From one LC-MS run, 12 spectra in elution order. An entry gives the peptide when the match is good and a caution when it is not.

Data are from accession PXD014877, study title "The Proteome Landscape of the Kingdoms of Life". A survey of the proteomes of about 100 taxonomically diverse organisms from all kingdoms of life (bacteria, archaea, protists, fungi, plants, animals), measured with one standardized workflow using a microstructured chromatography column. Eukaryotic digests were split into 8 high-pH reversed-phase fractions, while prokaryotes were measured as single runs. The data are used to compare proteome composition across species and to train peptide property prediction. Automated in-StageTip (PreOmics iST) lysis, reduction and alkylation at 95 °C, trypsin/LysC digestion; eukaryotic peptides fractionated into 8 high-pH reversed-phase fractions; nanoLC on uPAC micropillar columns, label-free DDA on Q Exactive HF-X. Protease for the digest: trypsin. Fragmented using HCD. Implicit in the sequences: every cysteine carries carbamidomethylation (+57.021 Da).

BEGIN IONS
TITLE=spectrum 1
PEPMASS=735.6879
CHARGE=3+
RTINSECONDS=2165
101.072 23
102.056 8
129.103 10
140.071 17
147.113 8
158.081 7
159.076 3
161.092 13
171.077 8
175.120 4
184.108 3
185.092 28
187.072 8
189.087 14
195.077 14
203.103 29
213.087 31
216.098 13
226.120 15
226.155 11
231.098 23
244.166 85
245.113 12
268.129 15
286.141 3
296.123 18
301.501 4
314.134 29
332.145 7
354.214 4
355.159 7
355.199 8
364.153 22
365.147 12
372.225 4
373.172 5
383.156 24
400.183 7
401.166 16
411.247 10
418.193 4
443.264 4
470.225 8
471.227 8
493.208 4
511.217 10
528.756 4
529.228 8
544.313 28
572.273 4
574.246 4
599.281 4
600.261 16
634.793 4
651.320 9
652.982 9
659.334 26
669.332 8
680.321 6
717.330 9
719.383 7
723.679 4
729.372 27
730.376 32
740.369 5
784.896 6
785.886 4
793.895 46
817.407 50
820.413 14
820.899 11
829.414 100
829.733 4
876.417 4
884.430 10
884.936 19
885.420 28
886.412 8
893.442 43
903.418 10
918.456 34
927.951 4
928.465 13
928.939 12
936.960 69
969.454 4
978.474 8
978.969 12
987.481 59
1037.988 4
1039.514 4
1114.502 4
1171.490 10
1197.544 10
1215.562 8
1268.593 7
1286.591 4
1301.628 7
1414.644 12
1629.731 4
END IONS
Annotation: y1 at 147.113, y2 at 244.166, y3 at 372.225, y4 at 443.264, y5 at 544.313, y6 at 659.334, y7 at 730.376, y8 at 817.407, y9 at 918.456, y13 at 1301.628, y13++ at 651.320, y14++ at 729.372, y15++ at 793.895, y16++ at 829.414, y17++ at 893.442, y18++ at 936.960, y19++ at 987.481, b2 at 231.098, b3 at 332.145, b8 at 903.418, b11 at 1215.562, b12 at 1286.591, y1-H2O at 129.103, y2-H2O at 226.155, y3-H2O at 354.214, y3-NH3 at 355.199, y15-H2O++ at 784.896, y16-H2O++ at 820.413, y16-NH3++ at 820.899, y17-H2O++ at 884.430, y17-NH3++ at 884.936, y18-H2O++ at 927.951, y19-H2O++ at 978.474, y19-NH3++ at 978.969, b2-H2O at 213.087, b3-H2O at 314.134, b4-H2O at 401.166, b5-H2O at 529.228, b6-H2O at 600.261, b11-H2O at 1197.544, b11-H2O++ at 599.281, b12-H2O at 1268.593, b12-H2O++ at 634.793, a1 at 102.056, a2 at 203.103, SA internal at 159.076, TS-CO internal at 161.092, TS-H2O internal at 171.077, PS internal at 185.092, AD internal at 187.072, TS internal at 189.087, SQ internal at 216.098, QP internal at 226.120, TTSQ internal at 418.193, immonium Q at 101.072
Call: ETTSQAERPSQATSADTAQPK selected as M+1, probability 99%

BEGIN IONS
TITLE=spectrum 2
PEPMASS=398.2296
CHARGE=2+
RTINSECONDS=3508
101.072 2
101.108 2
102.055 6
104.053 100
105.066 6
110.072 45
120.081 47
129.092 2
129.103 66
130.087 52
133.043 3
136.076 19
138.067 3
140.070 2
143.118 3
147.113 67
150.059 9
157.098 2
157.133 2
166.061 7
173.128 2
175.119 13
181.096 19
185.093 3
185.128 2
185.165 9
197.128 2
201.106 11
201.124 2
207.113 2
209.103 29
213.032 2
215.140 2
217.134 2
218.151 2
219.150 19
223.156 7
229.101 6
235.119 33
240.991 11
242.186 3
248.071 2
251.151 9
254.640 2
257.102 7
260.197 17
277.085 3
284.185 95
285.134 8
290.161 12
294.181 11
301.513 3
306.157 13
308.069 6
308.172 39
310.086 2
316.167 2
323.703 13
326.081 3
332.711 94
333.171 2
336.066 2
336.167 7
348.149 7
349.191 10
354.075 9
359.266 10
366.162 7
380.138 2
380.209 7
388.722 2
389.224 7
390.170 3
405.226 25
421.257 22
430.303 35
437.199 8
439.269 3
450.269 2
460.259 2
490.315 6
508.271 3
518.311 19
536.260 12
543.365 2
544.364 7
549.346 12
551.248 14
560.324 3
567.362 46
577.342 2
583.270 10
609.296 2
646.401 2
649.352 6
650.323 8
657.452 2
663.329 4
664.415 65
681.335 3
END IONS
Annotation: y1 at 147.113, y2 at 260.197, y3 at 359.266, y4 at 430.303, y5 at 567.362, y5++ at 284.185, y6 at 664.415, y6++ at 332.711, b2 at 229.101, b3 at 366.162, b4 at 437.199, b6 at 649.352, y1-H2O at 129.103, y1-NH3 at 130.087, y2-H2O at 242.186, b3-H2O at 348.149, a2 at 201.106, prec-H2O++ at 389.224, HA internal at 209.103, PH internal at 235.119, PHA internal at 306.157, HAV internal at 308.172, PHAV internal at 405.226, HAVL internal at 421.257, PHAVL internal at 518.311, immonium K at 101.108, immonium M at 104.053, immonium H at 110.072
Call: MPHAVLK, probability 99%

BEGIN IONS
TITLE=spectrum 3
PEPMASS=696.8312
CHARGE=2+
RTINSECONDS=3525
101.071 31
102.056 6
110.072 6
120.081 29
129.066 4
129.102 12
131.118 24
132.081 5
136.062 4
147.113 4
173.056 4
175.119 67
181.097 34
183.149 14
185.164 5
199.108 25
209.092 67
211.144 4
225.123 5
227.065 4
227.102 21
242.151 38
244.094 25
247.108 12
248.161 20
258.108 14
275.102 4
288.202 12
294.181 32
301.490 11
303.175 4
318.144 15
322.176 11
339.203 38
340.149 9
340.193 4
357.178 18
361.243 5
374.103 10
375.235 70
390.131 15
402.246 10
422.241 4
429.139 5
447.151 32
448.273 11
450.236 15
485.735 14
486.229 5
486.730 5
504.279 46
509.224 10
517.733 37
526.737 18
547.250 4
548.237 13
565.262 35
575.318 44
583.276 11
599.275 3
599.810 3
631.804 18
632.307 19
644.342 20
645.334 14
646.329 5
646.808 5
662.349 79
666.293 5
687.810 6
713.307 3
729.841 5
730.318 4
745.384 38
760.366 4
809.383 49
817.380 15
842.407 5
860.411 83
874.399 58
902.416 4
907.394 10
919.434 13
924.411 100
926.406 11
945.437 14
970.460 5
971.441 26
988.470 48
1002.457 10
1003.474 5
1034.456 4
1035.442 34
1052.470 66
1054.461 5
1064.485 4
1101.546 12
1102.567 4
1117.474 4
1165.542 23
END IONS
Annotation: y1 at 175.119, y2 at 288.202, y3 at 375.235, y4 at 504.279, y5 at 575.318, y6 at 662.349, y7 at 809.383, y8 at 924.411, y9 at 1052.470, y9++ at 526.737, y10 at 1165.542, y11++ at 631.804, b2 at 227.102, b3 at 340.193, b5 at 583.276, b6 at 730.318, y6-H2O at 644.342, y7-CH4SO at 745.384, y8-CH4SO at 860.411, y8-NH3 at 907.394, y9-CH4SO at 988.470, y9-H2O at 1034.456, y9-NH3 at 1035.442, y9-H2O++ at 517.733, y11-CH4SO++ at 599.810, b2-H2O at 209.092, b3-H2O at 322.176, b4-H2O at 450.236, b5-H2O at 565.262, a1 at 102.056, a2 at 199.108, prec-NH3++ at 687.810, PI-CO internal at 183.149, PI internal at 211.144, IQ internal at 242.151, QD internal at 244.094, PIQ internal at 339.203, IQD internal at 357.178, immonium Q at 101.071, y11++ iso1 at 632.307
Call: EPIQDM[Oxidation]SAESIR selected as M+1, probability 99%

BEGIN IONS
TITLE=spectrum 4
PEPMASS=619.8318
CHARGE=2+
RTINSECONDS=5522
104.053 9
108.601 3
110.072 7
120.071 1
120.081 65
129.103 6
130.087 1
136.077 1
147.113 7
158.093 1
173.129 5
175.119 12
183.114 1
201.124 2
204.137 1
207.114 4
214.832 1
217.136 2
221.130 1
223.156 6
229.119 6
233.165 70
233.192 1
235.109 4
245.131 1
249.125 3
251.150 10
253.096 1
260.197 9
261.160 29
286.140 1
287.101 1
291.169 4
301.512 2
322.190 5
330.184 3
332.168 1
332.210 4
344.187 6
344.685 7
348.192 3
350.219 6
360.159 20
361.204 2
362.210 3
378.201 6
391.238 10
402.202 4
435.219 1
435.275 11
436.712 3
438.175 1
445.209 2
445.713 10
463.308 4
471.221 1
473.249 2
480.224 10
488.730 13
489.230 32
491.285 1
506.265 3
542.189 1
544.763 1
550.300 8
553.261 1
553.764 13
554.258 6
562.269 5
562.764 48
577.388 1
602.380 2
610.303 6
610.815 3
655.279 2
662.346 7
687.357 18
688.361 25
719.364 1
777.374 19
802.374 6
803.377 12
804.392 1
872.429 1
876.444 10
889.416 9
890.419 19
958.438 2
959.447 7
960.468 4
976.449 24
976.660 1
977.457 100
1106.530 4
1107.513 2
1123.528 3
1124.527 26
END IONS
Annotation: y1 at 147.113, y2 at 204.137, y3 at 291.169, y4 at 378.201, y5 at 491.285, y7 at 662.346, y8 at 777.374, y9 at 876.444, b2 at 261.160, b3 at 362.210, y1-H2O at 129.103, y1-NH3 at 130.087, y10-NH3 at 960.468, y11-H2O at 1106.530, y11-NH3 at 1107.513, a2 at 233.165, prec-NH3++ at 610.815, DGN internal at 287.101, FTV-H2O internal at 330.184, FTV internal at 348.192, NLSS internal at 402.202, immonium F at 120.081
Call: IFTVDGNLSSGK selected as M+1, probability 90%

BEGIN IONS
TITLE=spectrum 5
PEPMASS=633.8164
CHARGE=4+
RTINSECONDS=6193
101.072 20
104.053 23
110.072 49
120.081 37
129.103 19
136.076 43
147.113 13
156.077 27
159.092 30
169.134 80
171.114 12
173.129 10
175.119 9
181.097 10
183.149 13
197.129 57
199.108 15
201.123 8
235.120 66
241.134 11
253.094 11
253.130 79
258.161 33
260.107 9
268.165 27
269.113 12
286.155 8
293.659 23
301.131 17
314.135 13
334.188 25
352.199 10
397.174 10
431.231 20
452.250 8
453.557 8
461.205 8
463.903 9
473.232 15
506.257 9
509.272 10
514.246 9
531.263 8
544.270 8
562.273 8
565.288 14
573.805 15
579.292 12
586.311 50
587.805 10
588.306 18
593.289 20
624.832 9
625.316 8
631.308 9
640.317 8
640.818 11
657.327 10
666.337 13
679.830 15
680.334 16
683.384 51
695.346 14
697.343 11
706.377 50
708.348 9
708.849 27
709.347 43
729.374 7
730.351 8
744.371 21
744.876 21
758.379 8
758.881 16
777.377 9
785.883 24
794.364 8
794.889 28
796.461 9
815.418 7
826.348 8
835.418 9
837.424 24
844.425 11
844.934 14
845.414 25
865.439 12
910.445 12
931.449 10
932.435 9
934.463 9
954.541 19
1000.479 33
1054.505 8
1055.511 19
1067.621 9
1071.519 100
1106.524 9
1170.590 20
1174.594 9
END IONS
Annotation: y1 at 156.077, y2 at 253.130, y3 at 352.199, y5 at 586.311, y5++ at 293.659, y7 at 845.414, y11++ at 631.308, y12++ at 679.830, y12+++ at 453.557, b2 at 286.155, b5 at 666.337, b9++ at 531.263, b10 at 1174.594, b10++ at 587.805, b13++ at 744.371, b14++ at 794.889, b15++ at 844.425, y2-H2O at 235.120, y3-H2O at 334.188, y6-NH3 at 697.343, b10-NH3++ at 579.292, b14-H2O++ at 785.883, b15-H2O++ at 835.418, a2 at 258.161, PTD internal at 314.135, PPSNL internal at 509.272, immonium Q at 101.072, immonium M at 104.053, immonium H at 110.072, immonium W at 159.092, y12++ iso1 at 680.334, b13++ iso1 at 744.876, b15++ iso1 at 844.934
Call: WVDHKPPSNLPTDTVMQPHVPH, probability 99%

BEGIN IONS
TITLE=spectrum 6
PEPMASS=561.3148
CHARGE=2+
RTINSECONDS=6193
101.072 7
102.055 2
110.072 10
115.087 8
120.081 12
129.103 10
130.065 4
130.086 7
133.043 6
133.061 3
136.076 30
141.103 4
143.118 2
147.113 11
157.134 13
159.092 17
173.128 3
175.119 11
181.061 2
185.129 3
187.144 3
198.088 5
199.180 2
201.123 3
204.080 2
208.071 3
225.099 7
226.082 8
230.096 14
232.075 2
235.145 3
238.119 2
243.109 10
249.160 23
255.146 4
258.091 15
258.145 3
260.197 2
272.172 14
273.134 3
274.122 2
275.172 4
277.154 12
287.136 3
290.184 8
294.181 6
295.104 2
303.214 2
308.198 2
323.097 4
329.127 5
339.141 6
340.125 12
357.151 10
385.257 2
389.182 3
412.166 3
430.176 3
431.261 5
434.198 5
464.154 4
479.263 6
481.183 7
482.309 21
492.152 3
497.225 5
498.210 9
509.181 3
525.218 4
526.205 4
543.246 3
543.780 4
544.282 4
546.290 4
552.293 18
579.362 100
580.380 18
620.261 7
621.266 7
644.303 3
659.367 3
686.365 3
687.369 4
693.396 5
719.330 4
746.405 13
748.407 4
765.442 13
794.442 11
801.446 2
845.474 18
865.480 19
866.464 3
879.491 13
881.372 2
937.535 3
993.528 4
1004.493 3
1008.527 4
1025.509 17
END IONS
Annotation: y1 at 147.113, y2 at 275.172, y4 at 431.261, y5 at 546.290, y6 at 659.367, y7 at 746.405, y8 at 845.474, y9 at 1008.527, b2 at 277.154, y1-H2O at 129.103, y1-NH3 at 130.086, y2-NH3 at 258.145, a2 at 249.160, immonium Q at 101.072, immonium Y at 136.076
Call: IYVSLN[Deamidated]GVQK, probability 98%

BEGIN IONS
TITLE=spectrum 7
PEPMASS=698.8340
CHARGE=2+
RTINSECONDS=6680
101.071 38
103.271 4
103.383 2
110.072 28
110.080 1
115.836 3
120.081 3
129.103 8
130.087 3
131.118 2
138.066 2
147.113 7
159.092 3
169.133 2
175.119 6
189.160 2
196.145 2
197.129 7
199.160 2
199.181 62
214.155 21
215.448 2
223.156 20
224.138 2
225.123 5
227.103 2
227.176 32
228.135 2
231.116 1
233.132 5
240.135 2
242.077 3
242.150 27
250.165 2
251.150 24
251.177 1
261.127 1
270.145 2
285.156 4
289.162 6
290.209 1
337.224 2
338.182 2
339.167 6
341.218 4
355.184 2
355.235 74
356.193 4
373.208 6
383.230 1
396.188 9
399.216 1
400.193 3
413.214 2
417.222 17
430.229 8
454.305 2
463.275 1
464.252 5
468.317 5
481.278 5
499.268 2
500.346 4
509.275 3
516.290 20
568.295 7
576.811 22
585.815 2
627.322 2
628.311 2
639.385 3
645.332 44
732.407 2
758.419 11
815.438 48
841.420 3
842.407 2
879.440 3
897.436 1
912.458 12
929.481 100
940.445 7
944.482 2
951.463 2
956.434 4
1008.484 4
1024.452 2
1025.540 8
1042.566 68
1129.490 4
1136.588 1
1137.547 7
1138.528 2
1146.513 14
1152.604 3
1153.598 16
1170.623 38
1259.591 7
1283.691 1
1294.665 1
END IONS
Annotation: y1 at 147.113, y3 at 373.208, y4 at 430.229, y8 at 956.434, y9 at 1146.513, y10 at 1259.591, b2 at 251.150, b8 at 1024.452, y1-H2O at 129.103, y1-NH3 at 130.087, y9-NH3 at 1129.490, a2 at 223.156, immonium H at 110.072, immonium F at 120.081, immonium W at 159.092
Call: HLW[Trp->Kynurenin]DYTFGPEK, probability 40%

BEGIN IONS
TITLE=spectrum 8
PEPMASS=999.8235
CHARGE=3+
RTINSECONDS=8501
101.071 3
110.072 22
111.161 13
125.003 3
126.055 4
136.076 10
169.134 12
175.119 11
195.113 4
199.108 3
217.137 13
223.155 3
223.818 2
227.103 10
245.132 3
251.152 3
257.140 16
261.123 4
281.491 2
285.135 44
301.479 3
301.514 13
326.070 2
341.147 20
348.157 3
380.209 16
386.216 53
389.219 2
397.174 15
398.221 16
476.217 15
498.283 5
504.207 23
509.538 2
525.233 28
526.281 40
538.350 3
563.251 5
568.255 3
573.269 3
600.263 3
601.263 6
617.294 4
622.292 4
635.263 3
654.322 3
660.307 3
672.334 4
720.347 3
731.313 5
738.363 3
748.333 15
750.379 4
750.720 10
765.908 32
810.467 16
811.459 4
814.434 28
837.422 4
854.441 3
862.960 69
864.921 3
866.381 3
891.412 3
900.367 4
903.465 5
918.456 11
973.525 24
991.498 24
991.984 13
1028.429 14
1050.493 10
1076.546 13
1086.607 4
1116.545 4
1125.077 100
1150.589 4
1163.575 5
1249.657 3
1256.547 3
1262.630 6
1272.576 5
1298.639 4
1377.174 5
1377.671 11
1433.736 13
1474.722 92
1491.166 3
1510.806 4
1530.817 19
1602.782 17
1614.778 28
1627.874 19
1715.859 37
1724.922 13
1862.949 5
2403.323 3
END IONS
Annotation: y1 at 175.119, y4 at 538.350, y7 at 810.467, y8 at 973.525, y9 at 1086.607, y10 at 1249.657, y12 at 1433.736, y13 at 1530.817, y13++ at 765.908, y14 at 1627.874, y14++ at 814.434, y15 at 1724.922, y15++ at 862.960, y19++ at 1076.546, y20++ at 1125.077, b2 at 245.132, b6 at 748.333, b11 at 1272.576, y15-NH3++ at 854.441, y20-NH3++ at 1116.545, b5-NH3 at 568.255, b6-NH3 at 731.313, a2 at 217.137, PEN internal at 341.147, PSY internal at 348.157, PPPP internal at 389.219, PPSD internal at 397.174, PENY internal at 504.207, PPSDQ internal at 525.233, PENYP internal at 601.263, immonium Q at 101.071, immonium H at 110.072, immonium Y at 136.076
Call: LMPENYPPSDQPPPPSYIYGSQHLLR selected as M+1, probability 98%

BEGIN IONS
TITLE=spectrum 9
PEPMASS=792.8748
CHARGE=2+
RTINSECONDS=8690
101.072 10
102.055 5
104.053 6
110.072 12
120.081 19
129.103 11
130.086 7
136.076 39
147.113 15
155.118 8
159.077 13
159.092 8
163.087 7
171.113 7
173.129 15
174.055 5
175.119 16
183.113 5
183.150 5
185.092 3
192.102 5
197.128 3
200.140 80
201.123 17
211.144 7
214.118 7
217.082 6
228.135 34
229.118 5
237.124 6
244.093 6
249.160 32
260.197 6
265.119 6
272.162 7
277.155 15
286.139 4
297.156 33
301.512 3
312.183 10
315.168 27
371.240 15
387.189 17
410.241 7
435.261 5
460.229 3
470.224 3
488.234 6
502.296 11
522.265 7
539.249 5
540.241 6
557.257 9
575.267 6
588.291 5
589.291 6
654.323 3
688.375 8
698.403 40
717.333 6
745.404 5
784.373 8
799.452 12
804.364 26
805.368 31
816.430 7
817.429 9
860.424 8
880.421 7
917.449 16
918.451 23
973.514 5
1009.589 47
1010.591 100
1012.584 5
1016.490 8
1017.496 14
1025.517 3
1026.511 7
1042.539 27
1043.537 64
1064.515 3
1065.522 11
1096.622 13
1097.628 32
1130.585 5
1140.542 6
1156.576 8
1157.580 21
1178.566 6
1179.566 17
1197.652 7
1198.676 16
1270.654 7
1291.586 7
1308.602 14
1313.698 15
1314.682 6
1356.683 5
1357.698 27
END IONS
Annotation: y1 at 175.119, y2 at 312.183, y4 at 588.291, y5 at 717.333, y6 at 804.364, y7 at 917.449, y8 at 1064.515, y10 at 1308.602, b2 at 277.155, a2 at 249.160, immonium E at 102.055, immonium H at 110.072, immonium F at 120.081, immonium Y at 136.076
Call: LYEN[Deamidated]FISEFEHR, probability 70%; alternatively LYENFISEFEHR selected as M+1, probability 20%
Either deamidation, or the instrument picked a heavier isotope.

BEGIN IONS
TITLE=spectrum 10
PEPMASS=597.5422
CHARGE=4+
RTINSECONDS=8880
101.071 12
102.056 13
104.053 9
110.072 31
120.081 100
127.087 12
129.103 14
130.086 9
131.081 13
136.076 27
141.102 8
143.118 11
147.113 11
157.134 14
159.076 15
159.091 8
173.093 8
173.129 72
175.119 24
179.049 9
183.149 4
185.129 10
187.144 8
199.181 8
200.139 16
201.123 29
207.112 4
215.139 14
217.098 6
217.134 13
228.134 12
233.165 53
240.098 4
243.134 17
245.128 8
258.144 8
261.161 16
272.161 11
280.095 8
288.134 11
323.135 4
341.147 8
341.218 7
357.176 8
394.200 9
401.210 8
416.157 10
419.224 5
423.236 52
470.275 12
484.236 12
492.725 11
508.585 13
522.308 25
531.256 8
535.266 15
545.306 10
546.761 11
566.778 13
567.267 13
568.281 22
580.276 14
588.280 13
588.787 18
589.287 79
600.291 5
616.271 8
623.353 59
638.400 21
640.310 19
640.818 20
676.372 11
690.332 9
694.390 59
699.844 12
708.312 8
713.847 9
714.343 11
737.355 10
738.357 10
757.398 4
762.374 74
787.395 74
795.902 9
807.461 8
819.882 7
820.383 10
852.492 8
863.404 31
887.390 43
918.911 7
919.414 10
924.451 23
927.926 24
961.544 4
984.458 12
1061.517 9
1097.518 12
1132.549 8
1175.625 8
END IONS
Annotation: y1 at 175.119, y6 at 690.332, y7 at 787.395, y7++ at 394.200, y8 at 924.451, y9 at 1061.517, y9++ at 531.256, y10 at 1132.549, y10++ at 566.778, y11++ at 640.310, y12++ at 713.847, y13++ at 762.374, y13+++ at 508.585, y14++ at 819.882, y16++ at 927.926, y17++ at 984.458, b2 at 261.161, b4 at 419.224, b8 at 863.404, y2-NH3 at 245.128, y16-H2O++ at 918.911, y16-NH3++ at 919.414, b4-H2O at 401.210, b20-H2O++ at 1097.518, a2 at 233.165, SAL internal at 272.161, PFFAH internal at 600.291, PFFAHH internal at 737.355, immonium E at 102.056, immonium H at 110.072, immonium F at 120.081, y11++ iso1 at 640.818, y12++ iso1 at 714.343, PFFAHH internal iso1 at 738.357, y14++ iso1 at 820.383
Call: IFSALESDPFFAHHPGEELSR selected as M+1, probability 99%

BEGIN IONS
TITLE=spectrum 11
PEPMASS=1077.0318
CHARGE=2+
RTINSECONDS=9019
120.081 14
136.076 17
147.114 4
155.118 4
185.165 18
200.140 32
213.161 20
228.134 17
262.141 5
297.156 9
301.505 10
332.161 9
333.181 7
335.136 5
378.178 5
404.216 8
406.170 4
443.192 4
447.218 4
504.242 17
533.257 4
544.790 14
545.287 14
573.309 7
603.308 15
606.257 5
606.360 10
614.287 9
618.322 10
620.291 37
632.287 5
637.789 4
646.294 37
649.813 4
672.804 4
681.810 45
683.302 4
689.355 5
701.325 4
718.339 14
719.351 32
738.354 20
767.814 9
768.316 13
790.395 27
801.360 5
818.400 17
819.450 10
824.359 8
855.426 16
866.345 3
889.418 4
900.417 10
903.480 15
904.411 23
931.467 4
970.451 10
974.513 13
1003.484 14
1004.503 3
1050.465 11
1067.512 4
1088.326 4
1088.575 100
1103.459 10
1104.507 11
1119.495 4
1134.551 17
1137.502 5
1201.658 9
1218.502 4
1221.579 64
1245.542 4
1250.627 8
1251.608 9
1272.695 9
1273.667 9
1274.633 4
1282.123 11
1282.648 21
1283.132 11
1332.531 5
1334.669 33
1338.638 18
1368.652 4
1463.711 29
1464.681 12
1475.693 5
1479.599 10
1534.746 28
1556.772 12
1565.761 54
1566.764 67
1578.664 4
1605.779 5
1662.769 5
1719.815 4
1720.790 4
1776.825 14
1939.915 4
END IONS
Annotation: y1 at 147.114, y2 at 262.141, y3 at 333.181, y4 at 404.216, y5 at 533.257, y6 at 620.291, y7 at 719.351, y8 at 790.395, y9 at 903.480, y10 at 974.513, y11 at 1134.551, y12 at 1221.579, y13 at 1334.669, y14 at 1463.711, y15 at 1534.746, y16 at 1605.779, y17 at 1662.769, y18 at 1719.815, y19 at 1776.825, y20 at 1939.915, y20++ at 970.451, b2 at 213.161, b7 at 618.322, b8 at 689.355, b9 at 818.400, a2 at 185.165, prec-H2O++ at 1067.512, YGGG internal at 335.136, immonium Y at 136.076
Call: IVYGGGAAEISCALAVSEAADK selected as M+1, probability 99%

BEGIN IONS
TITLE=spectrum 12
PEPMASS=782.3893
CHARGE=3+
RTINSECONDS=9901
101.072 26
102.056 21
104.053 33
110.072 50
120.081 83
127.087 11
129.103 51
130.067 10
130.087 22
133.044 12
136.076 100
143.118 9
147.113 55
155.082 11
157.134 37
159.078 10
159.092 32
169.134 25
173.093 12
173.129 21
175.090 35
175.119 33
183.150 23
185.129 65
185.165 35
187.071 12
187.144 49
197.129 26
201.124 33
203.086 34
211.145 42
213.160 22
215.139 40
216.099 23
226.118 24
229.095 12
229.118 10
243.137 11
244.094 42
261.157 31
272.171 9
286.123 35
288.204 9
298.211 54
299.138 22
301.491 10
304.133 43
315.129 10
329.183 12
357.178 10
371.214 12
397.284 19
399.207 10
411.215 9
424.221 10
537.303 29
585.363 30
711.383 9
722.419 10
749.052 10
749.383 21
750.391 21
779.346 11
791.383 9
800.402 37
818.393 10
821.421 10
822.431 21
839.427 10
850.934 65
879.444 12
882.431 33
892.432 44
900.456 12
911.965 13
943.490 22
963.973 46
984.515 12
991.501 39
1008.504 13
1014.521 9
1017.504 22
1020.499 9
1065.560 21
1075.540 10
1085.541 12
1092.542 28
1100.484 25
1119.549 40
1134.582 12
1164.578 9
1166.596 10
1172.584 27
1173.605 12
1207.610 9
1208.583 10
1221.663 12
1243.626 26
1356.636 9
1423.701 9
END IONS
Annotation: y1 at 147.113, y2 at 261.157, y3 at 424.221, y4 at 537.303, y9 at 1134.582, y15++ at 882.431, y16++ at 963.973, y17++ at 1020.499, b2 at 203.086, b3 at 304.133, y1-H2O at 129.103, y1-NH3 at 130.087, b3-H2O at 286.123, b4-H2O at 399.207, a2 at 175.090, NIE internal at 357.178, immonium E at 102.056, immonium M at 104.053, immonium H at 110.072, immonium F at 120.081, immonium Y at 136.076
Call: MATIYSEEGNIEHAFILYNK selected as M+2, probability 90%